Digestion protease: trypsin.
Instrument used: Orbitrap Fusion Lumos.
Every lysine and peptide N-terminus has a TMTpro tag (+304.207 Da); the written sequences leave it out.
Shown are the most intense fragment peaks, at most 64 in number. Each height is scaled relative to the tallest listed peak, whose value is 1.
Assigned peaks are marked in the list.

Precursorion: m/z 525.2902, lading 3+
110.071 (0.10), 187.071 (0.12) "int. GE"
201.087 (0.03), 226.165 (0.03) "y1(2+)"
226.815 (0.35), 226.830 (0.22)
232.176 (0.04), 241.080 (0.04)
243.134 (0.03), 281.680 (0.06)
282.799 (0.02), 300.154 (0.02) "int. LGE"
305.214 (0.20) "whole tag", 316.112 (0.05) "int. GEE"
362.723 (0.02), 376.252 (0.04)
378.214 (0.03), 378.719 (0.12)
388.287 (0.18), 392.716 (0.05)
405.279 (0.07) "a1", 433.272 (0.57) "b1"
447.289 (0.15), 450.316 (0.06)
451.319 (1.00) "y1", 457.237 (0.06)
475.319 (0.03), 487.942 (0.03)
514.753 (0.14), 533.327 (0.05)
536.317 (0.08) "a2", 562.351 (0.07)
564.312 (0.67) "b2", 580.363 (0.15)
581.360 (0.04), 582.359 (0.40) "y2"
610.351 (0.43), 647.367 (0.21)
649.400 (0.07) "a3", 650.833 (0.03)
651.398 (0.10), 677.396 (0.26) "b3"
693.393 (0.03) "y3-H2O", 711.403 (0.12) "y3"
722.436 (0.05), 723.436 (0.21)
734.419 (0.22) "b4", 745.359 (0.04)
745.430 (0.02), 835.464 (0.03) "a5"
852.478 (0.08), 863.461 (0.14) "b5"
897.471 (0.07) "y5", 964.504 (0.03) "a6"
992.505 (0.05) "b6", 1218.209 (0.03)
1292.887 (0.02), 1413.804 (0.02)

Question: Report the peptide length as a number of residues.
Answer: Residues: 8.

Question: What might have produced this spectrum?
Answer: QMLGEEMK, probability 0.99

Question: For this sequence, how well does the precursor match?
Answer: By calculation the m/z is 525.2906, which means an error of -0.8 ppm.

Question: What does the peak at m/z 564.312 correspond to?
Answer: m/z 564.312, ion b2, the first 2 residues (QM), charge 1+.

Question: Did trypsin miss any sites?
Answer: Zero missed sites.